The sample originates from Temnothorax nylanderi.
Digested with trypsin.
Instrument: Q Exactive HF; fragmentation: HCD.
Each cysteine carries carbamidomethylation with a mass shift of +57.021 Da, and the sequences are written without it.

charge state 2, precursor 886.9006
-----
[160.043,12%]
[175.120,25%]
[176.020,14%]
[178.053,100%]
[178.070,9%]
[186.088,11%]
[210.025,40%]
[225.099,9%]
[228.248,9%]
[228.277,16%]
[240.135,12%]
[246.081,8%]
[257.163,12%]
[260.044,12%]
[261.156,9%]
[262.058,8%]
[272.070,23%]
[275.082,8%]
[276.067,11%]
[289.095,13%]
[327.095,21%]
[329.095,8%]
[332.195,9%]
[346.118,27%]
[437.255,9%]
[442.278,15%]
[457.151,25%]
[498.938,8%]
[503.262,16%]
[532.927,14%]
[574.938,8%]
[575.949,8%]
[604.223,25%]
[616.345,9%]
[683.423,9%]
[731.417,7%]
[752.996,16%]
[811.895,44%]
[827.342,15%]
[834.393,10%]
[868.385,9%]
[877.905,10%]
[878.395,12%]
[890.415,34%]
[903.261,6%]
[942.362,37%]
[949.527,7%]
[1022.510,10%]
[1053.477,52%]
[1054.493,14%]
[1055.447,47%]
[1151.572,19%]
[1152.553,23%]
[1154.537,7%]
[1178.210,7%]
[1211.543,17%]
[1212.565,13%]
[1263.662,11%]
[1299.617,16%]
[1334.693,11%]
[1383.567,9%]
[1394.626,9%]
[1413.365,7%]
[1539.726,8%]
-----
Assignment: QCGQFVYGGCLGNANK
Reliability: firm
Modifications: only the fixed ones
Elemental formula: C74H113N23O24S2
Calculated monoisotopic mass: 1771.7770 Da
Explained intensity: 30%
Backbone bonds with an ion: 10 of 15
Protein: Papilin isoform X1 (LOC112468935, A0A6J1RH68)
Residues: 1695-1710
Observed mass: 1771.787 Da
Order taken from the database: Q1-C2, G8-C10, G12-N13, N15-K16
Assignments: 1053.477 is y10; 890.415 is y9; 346.118 is b3; 604.223 is b5-NH3; 457.151 is b4-NH3; 1152.553 is y11; 272.070 is b2-NH3; 503.262 is y5; 1299.617 is y12; 289.095 is b2; 878.395 is p-NH3++; 877.905 is p-H2O++; 261.156 is y2; 616.345 is y6; 332.195 is y3; 275.082 is internal GGC; 329.095 is b3-NH3
Probably mixed in: DCNGDGVIDCDDYVR, charge 2, m/z 886.85; its peaks: 175.120 is y1; 276.067 is b2; 827.342 is y6; 942.362 is y7; 1055.447 is y8; 1211.543 is y10